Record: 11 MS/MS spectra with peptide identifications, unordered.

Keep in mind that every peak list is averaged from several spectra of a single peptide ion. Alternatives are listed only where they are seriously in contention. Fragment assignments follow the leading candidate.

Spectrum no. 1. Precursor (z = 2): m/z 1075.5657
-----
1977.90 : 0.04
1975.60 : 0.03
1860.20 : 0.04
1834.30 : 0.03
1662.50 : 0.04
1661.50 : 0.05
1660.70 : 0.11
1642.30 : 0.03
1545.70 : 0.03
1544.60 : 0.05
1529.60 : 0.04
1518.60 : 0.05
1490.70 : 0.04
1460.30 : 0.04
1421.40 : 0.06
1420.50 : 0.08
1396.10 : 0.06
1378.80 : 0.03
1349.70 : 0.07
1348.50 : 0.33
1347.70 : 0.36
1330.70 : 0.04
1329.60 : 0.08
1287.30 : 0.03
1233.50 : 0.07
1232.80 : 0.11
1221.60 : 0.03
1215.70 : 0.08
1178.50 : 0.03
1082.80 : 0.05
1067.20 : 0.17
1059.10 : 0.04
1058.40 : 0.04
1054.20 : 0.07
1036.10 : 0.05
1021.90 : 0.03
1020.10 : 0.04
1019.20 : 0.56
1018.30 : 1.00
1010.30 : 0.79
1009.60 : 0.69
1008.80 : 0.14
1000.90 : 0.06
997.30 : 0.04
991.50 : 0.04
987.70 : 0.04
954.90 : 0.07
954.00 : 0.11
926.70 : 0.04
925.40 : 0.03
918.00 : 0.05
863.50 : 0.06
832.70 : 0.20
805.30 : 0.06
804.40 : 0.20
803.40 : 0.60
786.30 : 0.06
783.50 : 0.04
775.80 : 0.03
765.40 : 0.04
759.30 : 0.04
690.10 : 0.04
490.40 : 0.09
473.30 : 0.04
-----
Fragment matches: y4 at 490.40, y7 at 803.40, y14²⁺ at 832.70, y17²⁺ at 954.00, y18²⁺ at 1018.30, b11 at 1232.80, b12 at 1347.70, b15 at 1660.70, y4-NH3 at 473.30, b8-NH3 at 783.50, b11-NH3 at 1215.70, b12-H2O at 1329.60, y7 13C at 804.40, b12 13C at 1348.50, b15 13C at 1661.50
Rank 1: DQGGELLSLRYDLTVPFAR
Conf.: confident, 99%
Monoisotopic mass: 2149.1168 Da
Cleavages seen: 6 of 18

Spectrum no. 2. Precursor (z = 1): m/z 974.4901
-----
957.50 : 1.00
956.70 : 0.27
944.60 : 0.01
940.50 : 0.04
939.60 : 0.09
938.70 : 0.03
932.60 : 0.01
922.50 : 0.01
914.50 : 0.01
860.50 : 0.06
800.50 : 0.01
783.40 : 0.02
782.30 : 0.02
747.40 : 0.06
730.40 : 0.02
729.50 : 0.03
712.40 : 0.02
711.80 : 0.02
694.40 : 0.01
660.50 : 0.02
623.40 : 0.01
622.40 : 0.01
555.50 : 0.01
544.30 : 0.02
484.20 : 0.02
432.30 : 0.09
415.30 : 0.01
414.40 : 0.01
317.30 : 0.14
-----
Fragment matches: y3 at 317.30, y4 at 432.30, y7 at 747.40, y8 at 860.50, prec-H2O at 956.70, prec-NH3 at 957.50
Rank 1: NLSVEDAAR
Conf.: confident, 99%
Monoisotopic mass: 973.4829 Da
Cleavages seen: 4 of 8
Protein's organism: Homo sapiens

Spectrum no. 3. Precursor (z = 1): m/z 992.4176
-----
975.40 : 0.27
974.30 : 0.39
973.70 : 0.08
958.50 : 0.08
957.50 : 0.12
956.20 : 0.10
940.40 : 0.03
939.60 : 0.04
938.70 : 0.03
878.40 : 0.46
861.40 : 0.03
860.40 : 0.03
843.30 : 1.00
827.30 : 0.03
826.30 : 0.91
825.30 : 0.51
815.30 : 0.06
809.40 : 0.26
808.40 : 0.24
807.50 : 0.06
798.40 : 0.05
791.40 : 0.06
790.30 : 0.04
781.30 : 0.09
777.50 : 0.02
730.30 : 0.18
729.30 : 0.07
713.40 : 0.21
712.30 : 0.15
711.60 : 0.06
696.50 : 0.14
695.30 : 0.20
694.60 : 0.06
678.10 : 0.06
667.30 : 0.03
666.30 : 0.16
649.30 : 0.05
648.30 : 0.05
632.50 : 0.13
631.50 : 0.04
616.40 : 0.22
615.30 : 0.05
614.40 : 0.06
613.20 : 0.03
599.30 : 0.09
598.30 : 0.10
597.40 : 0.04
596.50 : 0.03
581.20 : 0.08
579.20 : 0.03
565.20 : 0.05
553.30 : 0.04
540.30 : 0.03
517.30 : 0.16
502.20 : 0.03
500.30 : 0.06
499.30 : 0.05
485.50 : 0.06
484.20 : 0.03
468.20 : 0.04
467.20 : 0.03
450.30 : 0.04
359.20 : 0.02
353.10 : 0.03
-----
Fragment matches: y6 at 666.30, y7 at 781.30, y8 at 878.40, b7 at 730.30, b8 at 843.30, b6-H2O at 598.30, b7-H2O at 712.30, b8-H2O at 825.30, b8-NH3 at 826.30, prec-H2O at 974.30, y6 13C at 667.30, b8-NH3 13C at 827.30
Rank 1: NPDGTMNLM
Conf.: confident, 99%
Monoisotopic mass: 991.4103 Da
Cleavages seen: 5 of 8
Protein's organism: Homo sapiens

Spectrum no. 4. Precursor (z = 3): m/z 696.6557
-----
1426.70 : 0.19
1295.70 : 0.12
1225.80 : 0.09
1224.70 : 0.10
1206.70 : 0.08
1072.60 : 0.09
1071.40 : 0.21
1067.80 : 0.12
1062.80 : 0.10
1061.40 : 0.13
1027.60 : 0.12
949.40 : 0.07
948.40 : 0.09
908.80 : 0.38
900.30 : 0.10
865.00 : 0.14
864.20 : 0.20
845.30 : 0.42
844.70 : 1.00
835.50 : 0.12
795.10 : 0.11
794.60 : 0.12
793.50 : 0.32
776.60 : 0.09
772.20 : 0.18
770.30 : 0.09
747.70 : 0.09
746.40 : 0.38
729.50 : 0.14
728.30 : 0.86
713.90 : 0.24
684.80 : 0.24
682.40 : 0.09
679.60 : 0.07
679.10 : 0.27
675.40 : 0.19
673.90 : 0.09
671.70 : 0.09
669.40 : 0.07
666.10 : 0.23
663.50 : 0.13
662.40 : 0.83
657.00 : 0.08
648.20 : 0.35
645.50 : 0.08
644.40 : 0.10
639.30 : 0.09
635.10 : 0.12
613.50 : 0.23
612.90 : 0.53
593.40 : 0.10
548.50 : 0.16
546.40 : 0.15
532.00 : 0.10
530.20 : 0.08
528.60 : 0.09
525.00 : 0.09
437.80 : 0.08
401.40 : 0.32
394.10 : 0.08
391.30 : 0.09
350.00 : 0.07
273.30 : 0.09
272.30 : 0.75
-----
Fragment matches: y2 at 272.30, y3 at 401.40, y4 at 548.50, y5 at 662.40, y6 at 793.50, y8 at 1027.60, y13²⁺ at 772.20, b5 at 546.40, b7 at 746.40, b9 at 948.40, b11 at 1224.70, b11²⁺ at 612.90, b12 at 1295.70, b12²⁺ at 648.20, b13 at 1426.70, b13²⁺ at 713.90, b15²⁺ at 844.70, b16²⁺ at 908.80, y4-H2O at 530.20, y5-H2O at 644.40, b11-H2O at 1206.70, b15-H2O²⁺ at 835.50, b16-H2O²⁺ at 900.30, y5 13C at 663.50, y6 13C at 794.60, b9 13C at 949.40, b11 13C at 1225.80
Rank 1: QGC[Carbamidomethyl]TVTVSDLYAMNFEPR
Conf.: confident, 98%
Monoisotopic mass: 2086.9452 Da
Cleavages seen: 10 of 17

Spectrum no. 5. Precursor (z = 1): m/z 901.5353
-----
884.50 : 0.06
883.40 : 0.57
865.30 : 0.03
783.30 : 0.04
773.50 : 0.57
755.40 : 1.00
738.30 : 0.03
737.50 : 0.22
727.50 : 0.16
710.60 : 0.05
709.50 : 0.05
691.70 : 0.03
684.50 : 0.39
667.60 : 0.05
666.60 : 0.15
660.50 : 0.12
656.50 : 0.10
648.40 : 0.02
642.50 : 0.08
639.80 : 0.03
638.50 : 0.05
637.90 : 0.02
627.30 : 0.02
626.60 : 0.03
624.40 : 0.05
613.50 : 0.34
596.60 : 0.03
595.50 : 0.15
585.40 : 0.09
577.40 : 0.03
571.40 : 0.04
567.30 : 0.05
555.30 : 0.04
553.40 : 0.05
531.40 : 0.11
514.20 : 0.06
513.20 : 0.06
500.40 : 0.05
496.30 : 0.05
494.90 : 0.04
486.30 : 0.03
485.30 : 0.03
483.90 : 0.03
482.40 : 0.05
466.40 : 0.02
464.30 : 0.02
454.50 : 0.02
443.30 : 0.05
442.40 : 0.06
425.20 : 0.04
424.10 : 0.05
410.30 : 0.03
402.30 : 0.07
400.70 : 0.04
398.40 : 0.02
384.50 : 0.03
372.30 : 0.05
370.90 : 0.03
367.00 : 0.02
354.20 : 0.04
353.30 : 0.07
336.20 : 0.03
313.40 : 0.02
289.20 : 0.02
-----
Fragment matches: y5 at 531.40, y6 at 660.50, y7 at 773.50, b5 at 613.50, b6 at 684.50, b7 at 755.40, b5-H2O at 595.50, b6-H2O at 666.60, b7-H2O at 737.50, a5 at 585.40, a6 at 656.50, a7 at 727.50, b5-H2O 13C at 596.60, b6-H2O 13C at 667.60
Rank 1: KIEEIAAK
Conf.: confident, 99%
Monoisotopic mass: 900.5280 Da
Cleavages seen: 6 of 7
Protein's organism: Homo sapiens

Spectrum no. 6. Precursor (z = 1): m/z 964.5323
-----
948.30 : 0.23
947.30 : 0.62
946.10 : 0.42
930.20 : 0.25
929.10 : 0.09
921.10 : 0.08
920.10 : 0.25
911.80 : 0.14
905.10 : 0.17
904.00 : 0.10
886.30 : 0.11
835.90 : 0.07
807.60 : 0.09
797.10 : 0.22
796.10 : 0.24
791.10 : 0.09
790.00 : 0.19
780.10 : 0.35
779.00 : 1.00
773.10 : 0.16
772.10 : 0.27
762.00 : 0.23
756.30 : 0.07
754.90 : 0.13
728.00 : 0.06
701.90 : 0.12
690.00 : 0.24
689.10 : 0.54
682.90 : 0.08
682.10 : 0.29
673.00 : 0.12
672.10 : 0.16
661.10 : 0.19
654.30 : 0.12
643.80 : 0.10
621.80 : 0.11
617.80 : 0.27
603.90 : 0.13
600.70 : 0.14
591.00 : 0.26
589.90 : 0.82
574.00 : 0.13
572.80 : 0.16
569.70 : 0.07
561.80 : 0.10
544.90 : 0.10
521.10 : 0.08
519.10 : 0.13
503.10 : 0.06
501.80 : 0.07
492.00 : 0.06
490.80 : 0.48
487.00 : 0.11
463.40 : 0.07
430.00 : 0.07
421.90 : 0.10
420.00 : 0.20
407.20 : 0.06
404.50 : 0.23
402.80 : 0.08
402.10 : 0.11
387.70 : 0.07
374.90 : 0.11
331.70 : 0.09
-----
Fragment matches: y3 at 374.90, y5 at 544.90, y6 at 682.10, y7 at 796.10, b4 at 420.00, b5 at 490.80, b6 at 589.90, b7 at 689.10, b8 at 790.00, y7-NH3 at 779.00, b8-H2O at 772.10, a7 at 661.10, prec-H2O at 946.10, prec-NH3 at 947.30, b6 13C at 591.00, y6 13C at 682.90, b7 13C at 690.00, b8-H2O 13C at 773.10, y7-NH3 13C at 780.10, b8 13C at 791.10
Rank 1: APNHAVVTR
Conf.: confident, 99%
Monoisotopic mass: 963.5250 Da
Cleavages seen: 7 of 8
Protein's organism: Homo sapiens

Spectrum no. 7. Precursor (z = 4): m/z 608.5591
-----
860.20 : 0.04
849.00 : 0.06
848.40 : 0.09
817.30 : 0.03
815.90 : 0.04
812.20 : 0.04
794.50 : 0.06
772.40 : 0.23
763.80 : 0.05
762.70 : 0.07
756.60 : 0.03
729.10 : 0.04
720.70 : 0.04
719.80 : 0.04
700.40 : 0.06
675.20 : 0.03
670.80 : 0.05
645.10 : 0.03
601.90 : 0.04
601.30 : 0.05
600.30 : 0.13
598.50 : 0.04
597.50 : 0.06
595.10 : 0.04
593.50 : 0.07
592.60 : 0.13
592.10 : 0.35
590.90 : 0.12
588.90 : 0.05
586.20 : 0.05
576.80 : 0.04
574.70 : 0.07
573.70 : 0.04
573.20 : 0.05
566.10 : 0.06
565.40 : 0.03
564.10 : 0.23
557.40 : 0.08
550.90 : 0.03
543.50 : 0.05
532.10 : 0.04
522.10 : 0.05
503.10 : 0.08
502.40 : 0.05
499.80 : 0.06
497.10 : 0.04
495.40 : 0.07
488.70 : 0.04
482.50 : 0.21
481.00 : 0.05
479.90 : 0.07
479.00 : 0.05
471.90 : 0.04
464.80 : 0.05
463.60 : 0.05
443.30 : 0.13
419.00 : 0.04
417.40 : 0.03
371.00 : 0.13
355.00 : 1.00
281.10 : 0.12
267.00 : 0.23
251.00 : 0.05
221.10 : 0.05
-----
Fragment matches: b6-H2O at 557.40, a8 at 848.40, y11-H2O²⁺ or b16-H2O³⁺ at 592.10
Rank 1: SASDLTWDNLKGKKSC[Carbamidomethyl]HTAVGR
Conf.: probable, 90%
Monoisotopic mass: 2430.2074 Da
Cleavages seen: 0 of 21
Protein's organism: Homo sapiens

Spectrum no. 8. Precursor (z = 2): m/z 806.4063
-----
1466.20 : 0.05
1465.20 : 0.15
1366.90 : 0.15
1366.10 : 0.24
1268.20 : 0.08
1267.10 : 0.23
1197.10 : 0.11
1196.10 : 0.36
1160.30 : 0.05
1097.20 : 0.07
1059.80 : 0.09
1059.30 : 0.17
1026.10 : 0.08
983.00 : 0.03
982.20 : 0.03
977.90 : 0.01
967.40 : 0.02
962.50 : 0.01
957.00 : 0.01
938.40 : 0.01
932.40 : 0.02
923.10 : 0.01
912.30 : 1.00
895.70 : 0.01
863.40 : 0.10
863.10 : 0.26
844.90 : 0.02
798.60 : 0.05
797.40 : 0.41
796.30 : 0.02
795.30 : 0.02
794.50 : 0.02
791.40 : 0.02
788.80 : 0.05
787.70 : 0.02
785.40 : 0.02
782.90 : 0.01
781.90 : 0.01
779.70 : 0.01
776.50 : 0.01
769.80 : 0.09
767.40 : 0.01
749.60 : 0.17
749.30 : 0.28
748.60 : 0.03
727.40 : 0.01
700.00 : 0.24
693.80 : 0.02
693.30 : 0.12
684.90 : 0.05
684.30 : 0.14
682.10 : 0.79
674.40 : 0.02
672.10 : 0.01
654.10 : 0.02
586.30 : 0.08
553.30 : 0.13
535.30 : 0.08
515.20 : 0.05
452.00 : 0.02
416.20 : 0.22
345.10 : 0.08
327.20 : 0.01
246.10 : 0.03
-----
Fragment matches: y2 at 246.10, y3 at 345.10, y4 at 416.20, y5 at 515.20, y6 at 586.30, y7 at 749.30, y8 at 912.30, y9 at 1059.30, y10 at 1160.30, y12²⁺ at 693.30, b5 at 553.30, b6 at 700.00, b7 at 863.10, b8 at 1026.10, b9 at 1097.20, b10 at 1196.10, y12-H2O²⁺ at 684.30, b5-H2O at 535.30, b6-H2O at 682.10, prec-H2O²⁺ at 797.40, b10 13C at 1197.10
Rank 1: E[Glu->pyro-Glu]DPQTFYYAVAVVK
Conf.: confident, 99%
Monoisotopic mass: 1610.7981 Da
Cleavages seen: 10 of 13
Protein's organism: Homo sapiens

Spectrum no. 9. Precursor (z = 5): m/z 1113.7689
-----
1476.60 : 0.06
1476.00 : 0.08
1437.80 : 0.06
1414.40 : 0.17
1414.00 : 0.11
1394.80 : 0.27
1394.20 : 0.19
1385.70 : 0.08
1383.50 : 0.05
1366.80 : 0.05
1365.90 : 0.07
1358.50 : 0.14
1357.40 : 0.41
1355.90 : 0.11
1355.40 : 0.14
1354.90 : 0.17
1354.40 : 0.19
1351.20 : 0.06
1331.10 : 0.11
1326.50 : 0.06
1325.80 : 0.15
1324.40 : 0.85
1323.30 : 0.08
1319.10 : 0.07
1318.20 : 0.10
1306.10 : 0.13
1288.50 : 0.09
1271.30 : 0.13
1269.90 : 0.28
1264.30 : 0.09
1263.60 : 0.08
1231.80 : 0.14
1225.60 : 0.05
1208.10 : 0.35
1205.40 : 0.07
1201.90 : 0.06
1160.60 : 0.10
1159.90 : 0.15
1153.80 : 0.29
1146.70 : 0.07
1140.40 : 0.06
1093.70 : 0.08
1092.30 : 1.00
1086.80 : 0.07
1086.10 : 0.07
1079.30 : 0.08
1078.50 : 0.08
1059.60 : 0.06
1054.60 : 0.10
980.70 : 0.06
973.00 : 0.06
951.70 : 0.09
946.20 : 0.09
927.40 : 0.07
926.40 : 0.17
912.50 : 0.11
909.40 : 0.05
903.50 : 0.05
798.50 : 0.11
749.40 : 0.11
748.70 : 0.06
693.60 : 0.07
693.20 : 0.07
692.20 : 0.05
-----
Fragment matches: y7 at 749.40, y8 at 912.50, y9 at 1059.60, y10 at 1160.60, y11 at 1288.50, y12 at 1385.70, y17²⁺ at 951.70, y24²⁺ at 1354.40, y29³⁺ at 1092.30, y32³⁺ at 1208.10, y34³⁺ at 1269.90, y35³⁺ at 1324.40, y36³⁺ at 1357.40, y37³⁺ at 1394.80, y38³⁺ at 1414.00, y40³⁺ at 1476.00, b10 at 926.40, b12 at 1140.40, b14 at 1326.50, b15 at 1383.50, b40³⁺ at 1394.20, b10-NH3 at 909.40, b10 13C at 927.40
Rank 1: AIAANEADAVTLDAGLVYDAYLAPNNLKPVVAEFYGSKEDPQTFYYAVAVVK
Conf.: probable, 90%
Monoisotopic mass: 5563.8079 Da
Cleavages seen: 17 of 51
Protein's organism: Homo sapiens

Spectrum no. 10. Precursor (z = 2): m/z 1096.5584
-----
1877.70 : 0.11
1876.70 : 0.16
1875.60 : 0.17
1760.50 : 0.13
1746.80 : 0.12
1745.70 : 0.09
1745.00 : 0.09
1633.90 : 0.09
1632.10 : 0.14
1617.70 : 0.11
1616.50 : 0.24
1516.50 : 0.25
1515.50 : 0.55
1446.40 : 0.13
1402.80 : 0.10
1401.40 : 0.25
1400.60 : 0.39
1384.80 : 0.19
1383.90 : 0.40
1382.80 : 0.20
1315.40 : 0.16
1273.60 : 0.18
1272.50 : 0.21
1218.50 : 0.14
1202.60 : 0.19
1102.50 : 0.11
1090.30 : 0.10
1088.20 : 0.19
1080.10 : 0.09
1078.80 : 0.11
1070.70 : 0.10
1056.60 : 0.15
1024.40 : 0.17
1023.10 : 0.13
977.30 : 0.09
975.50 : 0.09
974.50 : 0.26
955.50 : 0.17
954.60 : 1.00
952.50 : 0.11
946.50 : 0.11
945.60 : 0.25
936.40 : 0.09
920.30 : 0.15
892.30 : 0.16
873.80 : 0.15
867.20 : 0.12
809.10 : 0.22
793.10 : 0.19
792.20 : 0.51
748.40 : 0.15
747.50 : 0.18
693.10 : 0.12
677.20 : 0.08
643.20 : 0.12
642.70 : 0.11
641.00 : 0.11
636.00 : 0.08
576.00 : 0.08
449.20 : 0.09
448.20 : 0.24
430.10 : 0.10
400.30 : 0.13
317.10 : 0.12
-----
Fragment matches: y3 at 317.10, y9 at 974.50, y10 at 1102.50, y12 at 1272.50, y13 at 1400.60, y14 at 1515.50, y15 at 1616.50, y15²⁺ at 809.10, y16 at 1745.00, y17²⁺ at 954.60, y18²⁺ at 1023.10, b3 at 448.20, b4 at 576.00, b5 at 677.20, b6 at 792.20, b7 at 920.30, b8 at 977.30, b9 at 1090.30, b10 at 1218.50, b16 at 1875.60, y6-NH3 at 643.20, b3-H2O at 430.10, b11-NH3 at 1315.40, a7 at 892.30, b3 13C at 449.20, b6 13C at 793.10, y9 13C at 975.50, y12 13C at 1273.60, y13 13C at 1401.40, y14 13C at 1516.50, y15 13C at 1617.70, b16 13C at 1876.70
Rank 1: FHYKTDQGIKNLSVEDAAR
Conf.: confident, 99%
Monoisotopic mass: 2191.1022 Da
Cleavages seen: 11 of 18
Protein's organism: Homo sapiens

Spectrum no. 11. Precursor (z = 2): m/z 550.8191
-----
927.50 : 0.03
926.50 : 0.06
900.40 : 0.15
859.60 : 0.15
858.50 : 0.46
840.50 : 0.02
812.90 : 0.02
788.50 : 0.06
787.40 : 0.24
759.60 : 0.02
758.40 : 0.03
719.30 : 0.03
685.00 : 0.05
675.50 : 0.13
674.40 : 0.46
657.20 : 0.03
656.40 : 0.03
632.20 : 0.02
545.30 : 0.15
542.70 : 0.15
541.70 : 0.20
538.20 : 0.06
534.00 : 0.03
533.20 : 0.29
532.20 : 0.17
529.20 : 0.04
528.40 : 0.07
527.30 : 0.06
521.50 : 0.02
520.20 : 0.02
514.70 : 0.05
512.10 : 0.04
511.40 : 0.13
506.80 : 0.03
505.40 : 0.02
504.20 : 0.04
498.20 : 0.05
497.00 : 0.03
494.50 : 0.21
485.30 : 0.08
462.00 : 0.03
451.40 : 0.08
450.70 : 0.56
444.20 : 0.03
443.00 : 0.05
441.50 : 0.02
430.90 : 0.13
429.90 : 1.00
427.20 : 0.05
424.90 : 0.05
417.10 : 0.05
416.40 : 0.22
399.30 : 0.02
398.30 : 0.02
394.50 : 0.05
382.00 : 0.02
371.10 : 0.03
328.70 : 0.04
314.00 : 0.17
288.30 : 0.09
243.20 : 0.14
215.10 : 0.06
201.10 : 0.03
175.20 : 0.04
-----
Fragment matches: y1 at 175.20, y2 at 288.30, y3 at 416.40, y4 at 545.30, y5 at 674.40, y6 at 787.40, y7 at 858.50, y7²⁺ at 429.90, y8²⁺ at 494.50, b2 at 243.20, b3 at 314.00, b4 at 427.20, b8 at 926.50, y4-H2O at 527.30, y5-H2O at 656.40, y7-H2O at 840.50, b5-H2O at 538.20, a2 at 215.10, prec-H2O²⁺ at 541.70, y5 13C at 675.50, y6 13C at 788.50, y7 13C at 859.60, b8 13C at 927.50
Rank 1: LEALEEKIR
Conf.: confident, 99%
Monoisotopic mass: 1099.6237 Da
Cleavages seen: 8 of 8
Protein's organism: Homo sapiens

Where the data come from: The sample under study is from Homo sapiens. Fragmented by CID. Fragment tolerance: 0.5 m/z.